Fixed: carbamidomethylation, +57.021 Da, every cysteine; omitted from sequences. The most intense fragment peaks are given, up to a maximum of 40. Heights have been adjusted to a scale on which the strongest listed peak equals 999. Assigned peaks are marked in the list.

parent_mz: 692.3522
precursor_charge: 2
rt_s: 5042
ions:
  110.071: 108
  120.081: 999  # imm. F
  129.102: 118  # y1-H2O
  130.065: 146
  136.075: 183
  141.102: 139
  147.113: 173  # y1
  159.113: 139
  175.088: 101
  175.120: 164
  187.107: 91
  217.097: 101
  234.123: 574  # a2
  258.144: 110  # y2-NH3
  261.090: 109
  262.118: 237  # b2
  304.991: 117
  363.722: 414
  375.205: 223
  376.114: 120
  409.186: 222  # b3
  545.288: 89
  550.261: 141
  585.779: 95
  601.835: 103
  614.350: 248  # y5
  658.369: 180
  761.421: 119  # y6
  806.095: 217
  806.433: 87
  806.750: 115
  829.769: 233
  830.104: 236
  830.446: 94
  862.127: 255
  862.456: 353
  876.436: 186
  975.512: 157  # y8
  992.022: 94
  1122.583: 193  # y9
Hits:
- NFFVDFPEIQK (confident, 99%)
Formula: C67H94N14O18; Error: +2.0 ppm; Share of listed intensity explained: 40%; Backbone bonds with an ion: 5 of 10; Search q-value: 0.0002; Measured neutral mass: 1382.690 Da

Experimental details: Peptides were generated by digestion with trypsin. Instrument: Q Exactive HF-X, HCD.